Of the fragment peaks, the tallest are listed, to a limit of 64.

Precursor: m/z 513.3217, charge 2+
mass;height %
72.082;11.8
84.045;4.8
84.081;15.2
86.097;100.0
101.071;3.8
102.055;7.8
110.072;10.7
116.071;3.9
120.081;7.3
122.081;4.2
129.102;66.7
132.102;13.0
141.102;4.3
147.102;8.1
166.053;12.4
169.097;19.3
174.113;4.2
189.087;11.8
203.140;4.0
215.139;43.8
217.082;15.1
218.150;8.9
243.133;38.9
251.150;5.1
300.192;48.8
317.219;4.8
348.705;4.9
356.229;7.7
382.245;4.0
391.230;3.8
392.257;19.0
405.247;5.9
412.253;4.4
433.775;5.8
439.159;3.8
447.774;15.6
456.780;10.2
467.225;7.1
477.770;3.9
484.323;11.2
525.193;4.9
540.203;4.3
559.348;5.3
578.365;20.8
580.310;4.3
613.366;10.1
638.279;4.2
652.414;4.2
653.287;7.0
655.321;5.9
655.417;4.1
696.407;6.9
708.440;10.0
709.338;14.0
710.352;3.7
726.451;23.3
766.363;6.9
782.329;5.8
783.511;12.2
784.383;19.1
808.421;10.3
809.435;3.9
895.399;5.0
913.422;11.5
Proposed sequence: LEKNKIPAL - 99%
Mods: none
Chemical formula: C47H84N12O13
Calculated mass: 1024.6281 Da
Mass error: +0.7 ppm
Bonds covered: 7 of 8
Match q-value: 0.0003
Identified fragments: y1+ at 132.102 | y2+ at 203.140 | y3+ at 300.192 | y6+ at 655.417 | y7+ at 783.511 | y7++ at 392.257 | y8++ at 456.780 | b2+ at 243.133 | b5+ at 613.366 | b6+ at 726.451 | b7++ at 412.253 | b8++ at 447.774 | b6-H2O+ at 708.440 | a2+ at 215.139 | internal PA-CO at 141.102 | internal PA at 169.097 | internal NKI at 356.229 | internal KNKI at 484.323 | Imm-E-H2O at 84.045 | Imm-K-NH3 at 84.081 | Imm-L/I at 86.097 | Imm-E at 102.055

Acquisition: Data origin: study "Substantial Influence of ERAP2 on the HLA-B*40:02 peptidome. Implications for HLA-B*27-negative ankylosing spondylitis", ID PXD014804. organism=Homo sapiens. Sample conditions: strain: HMy2.C1R transfected with HLA-B*40:02; material: B lymphoblastoid cells; extract: HLA class I-bound peptides (W6/32 immunoaffinity, acid elution). Undigested sample; no protease applied. For these measurements the instrument was Q Exactive and fragmentation was done by HCD.